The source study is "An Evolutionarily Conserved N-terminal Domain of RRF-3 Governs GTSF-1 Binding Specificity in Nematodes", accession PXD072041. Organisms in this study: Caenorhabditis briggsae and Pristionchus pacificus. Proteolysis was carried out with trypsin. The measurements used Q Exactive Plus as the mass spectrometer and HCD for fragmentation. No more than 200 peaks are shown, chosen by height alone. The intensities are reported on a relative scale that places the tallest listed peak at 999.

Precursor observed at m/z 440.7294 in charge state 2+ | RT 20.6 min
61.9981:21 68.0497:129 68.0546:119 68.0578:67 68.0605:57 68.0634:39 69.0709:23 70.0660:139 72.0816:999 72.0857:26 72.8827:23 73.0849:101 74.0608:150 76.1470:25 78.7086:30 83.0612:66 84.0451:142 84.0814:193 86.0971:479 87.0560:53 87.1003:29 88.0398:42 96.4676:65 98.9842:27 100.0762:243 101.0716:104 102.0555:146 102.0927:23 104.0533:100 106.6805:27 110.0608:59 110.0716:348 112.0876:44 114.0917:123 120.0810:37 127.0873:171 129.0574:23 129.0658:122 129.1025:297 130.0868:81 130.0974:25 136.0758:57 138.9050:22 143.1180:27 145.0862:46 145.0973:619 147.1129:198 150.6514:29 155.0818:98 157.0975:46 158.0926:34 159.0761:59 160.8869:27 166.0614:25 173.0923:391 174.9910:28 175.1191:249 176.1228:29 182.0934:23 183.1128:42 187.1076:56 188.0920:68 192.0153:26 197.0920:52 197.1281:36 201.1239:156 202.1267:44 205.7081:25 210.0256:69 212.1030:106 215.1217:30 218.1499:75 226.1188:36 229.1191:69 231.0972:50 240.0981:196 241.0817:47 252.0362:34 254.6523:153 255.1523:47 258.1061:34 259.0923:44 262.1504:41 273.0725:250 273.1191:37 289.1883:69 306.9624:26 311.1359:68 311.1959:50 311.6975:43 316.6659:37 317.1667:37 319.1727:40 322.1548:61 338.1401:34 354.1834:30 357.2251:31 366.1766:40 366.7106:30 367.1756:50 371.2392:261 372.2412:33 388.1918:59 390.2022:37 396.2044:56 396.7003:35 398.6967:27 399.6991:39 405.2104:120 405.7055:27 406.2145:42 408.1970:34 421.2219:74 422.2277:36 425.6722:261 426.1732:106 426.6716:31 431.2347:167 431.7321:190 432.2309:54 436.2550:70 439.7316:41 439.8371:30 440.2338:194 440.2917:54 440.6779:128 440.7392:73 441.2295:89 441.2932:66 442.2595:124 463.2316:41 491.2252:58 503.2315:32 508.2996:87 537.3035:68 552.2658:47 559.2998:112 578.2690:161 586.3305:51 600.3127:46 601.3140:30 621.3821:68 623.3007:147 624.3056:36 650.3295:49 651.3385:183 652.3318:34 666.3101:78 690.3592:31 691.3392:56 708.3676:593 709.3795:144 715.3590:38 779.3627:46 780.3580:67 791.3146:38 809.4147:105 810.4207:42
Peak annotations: 147.1129 -> y1 +K, 218.1499 -> y2 +A, 289.1883 -> y3 +A, 436.2550 -> y4 +F, 537.3035 -> y5 +T, 708.3676 -> y7 +GN, 809.4147 -> y8 +T, 405.2104 -> y8(2+), 173.0923 -> b2 +AT, 129.1025 -> y1-H2O, 130.0868 -> y1-NH3, 201.1239 -> y2-NH3, 690.3592 -> y7-H2O, 691.3392 -> y7-NH3, 396.2044 -> y8-H2O(2+), 396.7003 -> y8-NH3(2+), 155.0818 -> b2-H2O, 212.1030 -> b3-H2O, 145.0973 -> a2, 273.1191 -> internal TGN, 74.0608 -> Imm-T, 84.0814 -> Imm-K-NH3, 87.0560 -> Imm-N, 120.0810 -> Imm-F, 202.1267 -> y2-NH3 M+1, 810.4207 -> y8 M+1
Possible peptides:
1) ATGNTFAAK: 99%
Modifications: none
Chemical formula: C38H61N11O13
Error: -0.9 ppm
Bonds covered: 7 of 8
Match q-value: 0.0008
Source protein: non-specific serine/threonine protein kinase (WBGene00101247, A0A2A6BY02)
Organism: Pristionchus pacificus
Order taken from the database: G3-N4